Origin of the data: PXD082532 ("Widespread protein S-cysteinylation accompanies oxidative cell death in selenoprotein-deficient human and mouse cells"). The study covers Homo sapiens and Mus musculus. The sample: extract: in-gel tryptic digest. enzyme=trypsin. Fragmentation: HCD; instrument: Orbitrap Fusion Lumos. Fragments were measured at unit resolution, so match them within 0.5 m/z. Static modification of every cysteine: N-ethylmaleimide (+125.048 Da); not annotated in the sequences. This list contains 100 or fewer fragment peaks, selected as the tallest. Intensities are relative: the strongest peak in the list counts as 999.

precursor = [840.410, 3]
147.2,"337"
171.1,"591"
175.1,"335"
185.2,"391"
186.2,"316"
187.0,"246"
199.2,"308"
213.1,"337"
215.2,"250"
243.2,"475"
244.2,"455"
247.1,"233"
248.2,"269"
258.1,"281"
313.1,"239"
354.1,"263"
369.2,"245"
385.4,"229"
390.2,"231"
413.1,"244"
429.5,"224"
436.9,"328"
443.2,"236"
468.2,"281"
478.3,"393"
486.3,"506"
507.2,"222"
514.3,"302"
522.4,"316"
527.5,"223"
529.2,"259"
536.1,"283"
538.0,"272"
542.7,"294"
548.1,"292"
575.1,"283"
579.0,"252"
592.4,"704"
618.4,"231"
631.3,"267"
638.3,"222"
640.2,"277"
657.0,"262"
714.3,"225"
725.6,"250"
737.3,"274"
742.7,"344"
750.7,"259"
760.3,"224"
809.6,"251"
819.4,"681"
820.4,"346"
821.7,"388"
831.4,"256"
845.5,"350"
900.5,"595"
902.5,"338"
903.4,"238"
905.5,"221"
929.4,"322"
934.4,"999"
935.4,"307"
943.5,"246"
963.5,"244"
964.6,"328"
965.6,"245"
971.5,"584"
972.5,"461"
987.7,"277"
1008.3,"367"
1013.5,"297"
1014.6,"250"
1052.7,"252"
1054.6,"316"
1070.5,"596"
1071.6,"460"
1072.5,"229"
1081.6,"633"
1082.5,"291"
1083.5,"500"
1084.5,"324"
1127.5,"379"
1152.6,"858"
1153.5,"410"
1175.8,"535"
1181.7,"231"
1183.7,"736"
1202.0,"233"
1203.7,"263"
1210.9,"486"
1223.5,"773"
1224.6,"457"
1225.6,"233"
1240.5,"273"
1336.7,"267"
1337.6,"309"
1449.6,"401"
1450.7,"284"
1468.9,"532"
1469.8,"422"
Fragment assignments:
147.2 → y1
171.1 → b2
248.2 → y2
258.1 → a3
443.2 → a5
478.3 → y4
486.3 → b9++
592.4 → b11++
725.6 → y12++
819.4 → y6
820.4 → y6 isotope
831.4 → y14++
900.5 → y15++
934.4 → y7
935.4 → y7 isotope
943.5 → y16++ or a9
971.5 → b9
972.5 → b9 isotope
1070.5 → b10
1071.6 → b10 isotope
1081.6 → y8
1082.5 → y8 isotope
1152.6 → y9
1153.5 → y9 isotope
1183.7 → b11
1210.9 → y21++
1223.5 → y10
1224.6 → y10 isotope
1336.7 → y11
1449.6 → y12
1450.7 → y12 isotope
Peptide call: VAN(deam)GQYSHLVLLAAFDCIDDTK [0.98]
Calculated mass: 2518.2050 Da
Backbone bonds with an ion: 15 of 21
Observed mass: 2518.208 Da
Residues whose order the peaks leave open: N3-S7, C17-I18